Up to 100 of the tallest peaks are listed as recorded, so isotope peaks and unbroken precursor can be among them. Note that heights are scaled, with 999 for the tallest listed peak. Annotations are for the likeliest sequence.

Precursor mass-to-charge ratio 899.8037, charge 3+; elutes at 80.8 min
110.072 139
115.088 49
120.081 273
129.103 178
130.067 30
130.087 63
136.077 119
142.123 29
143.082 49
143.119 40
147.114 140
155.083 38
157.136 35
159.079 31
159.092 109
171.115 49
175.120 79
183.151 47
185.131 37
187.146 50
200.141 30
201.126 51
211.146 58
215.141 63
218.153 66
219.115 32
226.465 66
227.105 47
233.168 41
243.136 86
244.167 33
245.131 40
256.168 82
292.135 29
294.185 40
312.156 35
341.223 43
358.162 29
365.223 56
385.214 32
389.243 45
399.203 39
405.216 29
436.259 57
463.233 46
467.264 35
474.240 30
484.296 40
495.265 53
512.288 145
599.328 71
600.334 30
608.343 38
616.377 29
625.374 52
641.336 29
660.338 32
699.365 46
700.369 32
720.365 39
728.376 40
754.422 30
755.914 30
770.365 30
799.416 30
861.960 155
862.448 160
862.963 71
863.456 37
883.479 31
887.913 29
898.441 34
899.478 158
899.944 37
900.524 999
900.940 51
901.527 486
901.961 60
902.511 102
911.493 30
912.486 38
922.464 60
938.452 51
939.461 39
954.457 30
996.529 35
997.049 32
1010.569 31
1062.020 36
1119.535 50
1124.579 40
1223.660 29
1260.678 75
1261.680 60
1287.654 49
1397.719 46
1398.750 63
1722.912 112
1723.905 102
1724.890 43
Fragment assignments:
y1 147.114
y2 218.153
y3 365.223
y4 436.259
y5 599.328
y9 1010.569
y11 1260.678
y12 1397.719
y12++ 699.365
y13++ 755.914
y15 1722.912
y15++ 861.960
y16++ 911.493
y18++ 996.529
b2 143.082
b3 256.168
b4 385.214
y1-H2O 129.103
y1-NH3 130.087
y2-H2O 200.141
y2-NH3 201.126
a2 115.088
int. SFG 292.135
int. VPD 312.156
int. SFGL 405.216
int. PDIH 463.233
int. IYAF 495.265
H immonium 110.072
F immonium 120.081
Y immonium 136.077
y5 13C 600.334
y11 13C 1261.680
y15 13C 1723.905
Peptide call: AAIESSFGLVPDIHSYNALIYAFAK (prob. 99%)
Mods: none | Chemical formula: C127H189N29O36 | Calculated mass: 2696.3850 Da | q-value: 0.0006 | Precursor neutral mass: 2696.389 Da | Peptide ends: one end was not made by the enzyme

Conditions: Digestion of the proteins employed trypsin. Fragmentation used: HCD.